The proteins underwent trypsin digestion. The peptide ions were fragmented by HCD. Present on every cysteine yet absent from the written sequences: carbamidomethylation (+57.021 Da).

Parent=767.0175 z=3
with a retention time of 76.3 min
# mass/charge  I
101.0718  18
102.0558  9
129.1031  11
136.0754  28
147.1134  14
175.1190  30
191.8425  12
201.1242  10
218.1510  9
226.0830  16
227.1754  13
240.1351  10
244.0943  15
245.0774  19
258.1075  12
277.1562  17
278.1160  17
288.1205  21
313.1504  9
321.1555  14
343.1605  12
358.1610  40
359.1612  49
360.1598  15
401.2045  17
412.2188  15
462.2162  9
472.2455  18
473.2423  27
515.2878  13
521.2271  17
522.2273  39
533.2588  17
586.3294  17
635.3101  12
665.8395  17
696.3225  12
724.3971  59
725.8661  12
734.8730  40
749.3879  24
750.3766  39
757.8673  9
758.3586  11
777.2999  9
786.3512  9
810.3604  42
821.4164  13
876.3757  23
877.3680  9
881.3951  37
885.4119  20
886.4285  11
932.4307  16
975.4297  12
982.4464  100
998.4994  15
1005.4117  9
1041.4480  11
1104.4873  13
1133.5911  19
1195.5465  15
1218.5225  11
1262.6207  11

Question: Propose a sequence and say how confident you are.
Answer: SSGGSSQGEVVENVTANYAEDAK - firm

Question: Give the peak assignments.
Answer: 147.11 -> y1, 218.15 -> y2, 462.22 -> y4, 533.26 -> y5, 696.32 -> y6, 810.36 -> y7, 881.40 -> y8, 982.45 -> y9, 1195.55 -> y11, 777.30 -> b9, 876.38 -> b10, 975.43 -> b11, 1104.49 -> b12, 1218.52 -> b13, 129.10 -> y1-H2O, 201.12 -> y2-NH3, 343.16 -> int VEN, 101.07 -> imm Q, 102.06 -> imm E, 136.08 -> imm Y

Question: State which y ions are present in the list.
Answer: y1, y2, y4, y5, y6, y7, y8, y9 and y11.